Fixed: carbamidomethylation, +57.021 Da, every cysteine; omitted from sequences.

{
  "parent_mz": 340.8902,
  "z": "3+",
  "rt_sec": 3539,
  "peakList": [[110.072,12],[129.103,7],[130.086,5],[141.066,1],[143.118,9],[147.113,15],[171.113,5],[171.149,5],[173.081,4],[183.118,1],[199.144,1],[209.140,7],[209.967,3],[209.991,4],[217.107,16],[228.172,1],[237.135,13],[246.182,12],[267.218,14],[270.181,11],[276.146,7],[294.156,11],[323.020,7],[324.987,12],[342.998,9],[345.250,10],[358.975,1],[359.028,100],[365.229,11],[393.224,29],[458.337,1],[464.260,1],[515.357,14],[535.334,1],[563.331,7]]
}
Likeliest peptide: HVGVLGIVVK
Confidence: confident, 99%
Competing matches: none in contention
Modified residues: none | Theoretical neutral mass: 1019.6492 Da | Error: -0.4 ppm | Share of listed intensity explained: 48% | Source protein: Acetyltransferase (CD630_11900, Q18B56)
Matched peaks:
H immonium: 110.072
y1-H2O: 129.103
y1-NH3: 130.086
y1: 147.113
a2: 209.140
y2-H2O: 228.172
b2: 237.135
y2: 246.182
internal GVL: 270.181
b3-H2O: 276.146
b3: 294.156
y3: 345.250
a4: 365.229
b4: 393.224
y4: 458.337
y5: 515.357
a6: 535.334
b6: 563.331

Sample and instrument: Derived from Clostridioides difficile 630. The sample: strain: 630; material: spores; extract: total spore proteins, urea 8 M. Enzyme: trypsin. Spectra were acquired by HCD fragmentation; the instrument was Q Exactive HF.